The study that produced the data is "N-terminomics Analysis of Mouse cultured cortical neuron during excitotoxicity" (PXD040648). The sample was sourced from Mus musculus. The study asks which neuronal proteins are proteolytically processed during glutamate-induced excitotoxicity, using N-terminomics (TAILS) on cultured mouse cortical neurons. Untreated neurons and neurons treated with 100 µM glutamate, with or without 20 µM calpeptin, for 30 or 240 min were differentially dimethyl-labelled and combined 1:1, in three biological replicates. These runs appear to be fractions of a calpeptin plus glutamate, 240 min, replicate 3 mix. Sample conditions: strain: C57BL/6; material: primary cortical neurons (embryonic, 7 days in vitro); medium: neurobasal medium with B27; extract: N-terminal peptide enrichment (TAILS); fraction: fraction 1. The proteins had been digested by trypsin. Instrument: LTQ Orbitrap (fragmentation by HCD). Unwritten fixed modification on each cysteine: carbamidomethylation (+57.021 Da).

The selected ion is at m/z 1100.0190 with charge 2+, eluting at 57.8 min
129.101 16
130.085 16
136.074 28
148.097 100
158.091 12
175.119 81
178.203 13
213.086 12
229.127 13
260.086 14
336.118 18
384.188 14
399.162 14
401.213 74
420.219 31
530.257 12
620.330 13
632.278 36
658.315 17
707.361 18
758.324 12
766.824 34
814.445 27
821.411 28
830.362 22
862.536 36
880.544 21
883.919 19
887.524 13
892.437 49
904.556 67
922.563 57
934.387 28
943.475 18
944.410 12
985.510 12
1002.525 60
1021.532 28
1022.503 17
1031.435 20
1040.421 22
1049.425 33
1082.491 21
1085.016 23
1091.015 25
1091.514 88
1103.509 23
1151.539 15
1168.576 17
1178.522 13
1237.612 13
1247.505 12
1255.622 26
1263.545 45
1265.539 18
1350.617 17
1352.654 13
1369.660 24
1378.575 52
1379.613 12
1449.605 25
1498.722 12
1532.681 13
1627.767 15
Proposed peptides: {"GVSGDREENSFSLNSSISSAR": "almost certain, 99%"}
PTMs: none | Elemental formula: C88H143N29O37 | Calculated monoisotopic mass: 2198.0200 Da | Matched intensity: 38% | Cleavages seen: 13 of 20 | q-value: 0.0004 | Organism: Mus musculus | Stretches of unproven order: G1-D5, S16-I17, S18-A20
Interpreted peaks:
129.101 16 a2
130.085 16 unknown
136.074 28 unknown
148.097 100 unknown
158.091 12 y1-NH3
175.119 81 y1
178.203 13 unknown
213.086 12 unknown
229.127 13 y2-NH3
260.086 14 int SGD
336.118 18 unknown
384.188 14 unknown
399.162 14 unknown
401.213 74 unknown
420.219 31 y4
530.257 12 unknown
620.330 13 y6
632.278 36 unknown
658.315 17 unknown
707.361 18 y7
758.324 12 unknown
766.824 34 unknown
814.445 27 unknown
821.411 28 y8
830.362 22 b8
862.536 36 unknown
880.544 21 unknown
883.919 19 y16-NH3^2+
887.524 13 unknown
892.437 49 y16^2+
904.556 67 unknown
922.563 57 unknown
934.387 28 unknown
943.475 18 unknown
944.410 12 b9
985.510 12 unknown
1002.525 60 unknown
1021.532 28 y10
1022.503 17 unknown
1031.435 20 b10
1040.421 22 unknown
1049.425 33 unknown
1082.491 21 unknown
1085.016 23 unknown
1091.015 25 precursor-H2O^2+
1091.514 88 precursor-NH3^2+
1103.509 23 unknown
1151.539 15 unknown
1168.576 17 y11
1178.522 13 b11
1237.612 13 y12-H2O
1247.505 12 b12-H2O
1255.622 26 y12
1263.545 45 unknown
1265.539 18 b12
1350.617 17 unknown
1352.654 13 y13-NH3
1369.660 24 y13
1378.575 52 unknown
1379.613 12 unknown
1449.605 25 unknown
1498.722 12 y14
1532.681 13 unknown
1627.767 15 y15